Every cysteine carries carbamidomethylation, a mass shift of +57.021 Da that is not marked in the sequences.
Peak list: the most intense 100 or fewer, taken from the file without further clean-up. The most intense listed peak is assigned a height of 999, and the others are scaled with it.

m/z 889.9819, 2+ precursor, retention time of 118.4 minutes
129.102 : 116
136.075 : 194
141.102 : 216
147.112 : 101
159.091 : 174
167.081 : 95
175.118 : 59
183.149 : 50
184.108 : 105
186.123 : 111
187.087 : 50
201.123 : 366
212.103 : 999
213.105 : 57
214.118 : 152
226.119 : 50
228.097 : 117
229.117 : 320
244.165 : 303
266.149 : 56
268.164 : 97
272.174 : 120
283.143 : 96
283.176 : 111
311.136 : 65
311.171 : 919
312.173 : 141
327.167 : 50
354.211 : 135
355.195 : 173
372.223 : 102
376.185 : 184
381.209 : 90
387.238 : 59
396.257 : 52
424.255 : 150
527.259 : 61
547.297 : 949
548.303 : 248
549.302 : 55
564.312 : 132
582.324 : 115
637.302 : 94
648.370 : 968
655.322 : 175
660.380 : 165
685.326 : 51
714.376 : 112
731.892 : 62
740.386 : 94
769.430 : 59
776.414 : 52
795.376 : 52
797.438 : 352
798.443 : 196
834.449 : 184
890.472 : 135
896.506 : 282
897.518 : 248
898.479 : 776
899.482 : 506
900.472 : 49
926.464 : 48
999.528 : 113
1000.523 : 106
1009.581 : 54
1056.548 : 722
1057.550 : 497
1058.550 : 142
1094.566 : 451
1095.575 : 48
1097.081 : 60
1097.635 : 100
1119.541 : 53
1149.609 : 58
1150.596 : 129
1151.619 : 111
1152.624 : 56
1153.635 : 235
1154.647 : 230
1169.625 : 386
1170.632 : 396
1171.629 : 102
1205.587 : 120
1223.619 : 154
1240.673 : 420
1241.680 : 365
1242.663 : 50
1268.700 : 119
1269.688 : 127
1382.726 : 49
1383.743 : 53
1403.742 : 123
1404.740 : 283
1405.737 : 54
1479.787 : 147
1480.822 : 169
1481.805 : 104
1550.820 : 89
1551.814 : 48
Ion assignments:
- 147.112: y1 +K
- 244.165: y2 +P
- 372.223: y3 +Q
- 898.479: y8
- 999.528: y9 +T
- 1056.548: y10 +G
- 1169.625: y11 +L
- 1268.700: y12 +V
- 1382.726: y13 +N
- 1479.787: y14 +P
- 740.386: y14(2+)
- 129.102: y1-H2O
- 354.211: y3-H2O
- 355.195: y3-NH3
- 1151.619: y11-H2O
- 731.892: y14-NH3(2+)
- 272.174: a2
- 311.171: internal PNV
- 424.255: internal PNVL
- 527.259: internal PSGWV
- 582.324: internal PNVLGT
- 655.322: internal PSGWVQ
- 159.091: imm. W
- 312.173: internal PNV M+1
- 899.482: y8 M+1
- 1000.523: y9 M+1
- 1057.550: y10 M+1
- 1058.550: y10 M+2
- 1152.624: y11-H2O M+1
- 1170.632: y11 M+1
- 1171.629: y11 M+2
Best hit: LWPNVLGTPSGWVQPK
Confidence: high, 99%
Calculated monoisotopic mass: 1777.9515 Da; Explained intensity: 38%; Bonds covered: 10 of 15; Observed mass: 1777.949 Da; Order taken from the database: L1-W2, P9-V13

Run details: The biological source of the sample is Mytilus edulis. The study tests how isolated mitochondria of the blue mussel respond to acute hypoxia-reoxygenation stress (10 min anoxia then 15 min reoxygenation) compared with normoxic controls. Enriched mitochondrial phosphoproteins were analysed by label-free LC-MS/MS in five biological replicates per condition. The sample was digested using trypsin. Mass spectrometer: Q Exactive.